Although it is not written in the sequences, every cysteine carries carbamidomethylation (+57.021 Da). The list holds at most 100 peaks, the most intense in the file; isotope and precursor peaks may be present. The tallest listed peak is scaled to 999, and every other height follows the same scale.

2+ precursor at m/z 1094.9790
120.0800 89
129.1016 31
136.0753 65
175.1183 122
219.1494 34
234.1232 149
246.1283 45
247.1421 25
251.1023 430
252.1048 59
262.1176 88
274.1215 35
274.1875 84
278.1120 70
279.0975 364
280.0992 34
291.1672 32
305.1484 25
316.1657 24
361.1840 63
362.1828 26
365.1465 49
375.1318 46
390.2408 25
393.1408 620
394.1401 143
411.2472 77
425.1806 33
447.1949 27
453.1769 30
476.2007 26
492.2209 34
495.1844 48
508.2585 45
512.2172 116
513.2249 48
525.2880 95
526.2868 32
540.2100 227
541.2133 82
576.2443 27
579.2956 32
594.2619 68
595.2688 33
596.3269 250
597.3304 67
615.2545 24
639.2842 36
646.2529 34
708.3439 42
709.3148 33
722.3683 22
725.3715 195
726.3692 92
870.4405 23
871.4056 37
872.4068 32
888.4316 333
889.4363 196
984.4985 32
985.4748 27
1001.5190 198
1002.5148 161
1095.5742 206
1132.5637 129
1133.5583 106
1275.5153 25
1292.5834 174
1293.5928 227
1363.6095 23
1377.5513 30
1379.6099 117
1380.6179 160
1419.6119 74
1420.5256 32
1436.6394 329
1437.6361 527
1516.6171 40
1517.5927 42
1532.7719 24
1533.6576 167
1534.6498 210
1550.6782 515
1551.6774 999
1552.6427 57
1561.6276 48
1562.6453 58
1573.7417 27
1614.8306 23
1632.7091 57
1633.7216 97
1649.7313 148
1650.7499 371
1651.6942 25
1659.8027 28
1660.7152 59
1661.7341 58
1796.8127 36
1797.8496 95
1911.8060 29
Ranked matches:
- DYNFVNGSCMLYEANHVR (prob. 99%)
Molecular formula: C94H137N27O30S2
Mass error: -1.4 ppm
Intensity explained: 73%
Observed mass: 2187.943 Da
Order taken from the database: D1-Y2
Fragment ions:
ion	m/z
y1	175.1183
y2	274.1875
y3	411.2472
y4	525.2880
y5	596.3269
y6	725.3715
y7	888.4316
y8	1001.5190
y9	1132.5637
y10	1292.5834
y11	1379.6099
y12	1436.6394
y13	1550.6782
y14	1649.7313
y15	1796.8127
b2	279.0975
b3	393.1408
b4	540.2100
b5	639.2842
y4-NH3	508.2585
y5-NH3	579.2956
y6-NH3	708.3439
y7-NH3	871.4056
y8-NH3	984.4985
y12-NH3	1419.6119
y13-NH3	1533.6576
y14-NH3	1632.7091
b3-H2O	375.1318
a2	251.1023
a3	365.1465
a4	512.2172
internal-FV-CO	219.1494
internal-NF-CO	234.1232
internal-FV	247.1421
internal-NF	262.1176
internal-YN	278.1120
internal-NFV	361.1840
internal-YNF	425.1806
Imm-F	120.0800
Imm-Y	136.0753
a2 M+1	252.1048
b2 M+1	280.0992
b3 M+1	394.1401
a4 M+1	513.2249
y4 M+1	526.2868
b4 M+1	541.2133
y5 M+1	597.3304
y6 M+1	726.3692
y7-NH3 M+1	872.4068
y7 M+1	889.4363
y8 M+1	1002.5148
y9 M+1	1133.5583
y10 M+1	1293.5928
y11 M+1	1380.6179
y12 M+1	1437.6361
y13-NH3 M+1	1534.6498
y14-NH3 M+1	1633.7216

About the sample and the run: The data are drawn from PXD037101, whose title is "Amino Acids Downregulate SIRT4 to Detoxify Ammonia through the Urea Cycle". Sample species: Mus musculus. Sample conditions: material: liver; extract: carbamyl-lysine peptide immunoenrichment. For digestion, trypsin was used. Which instrument and fragmentation? Orbitrap Fusion Lumos and HCD.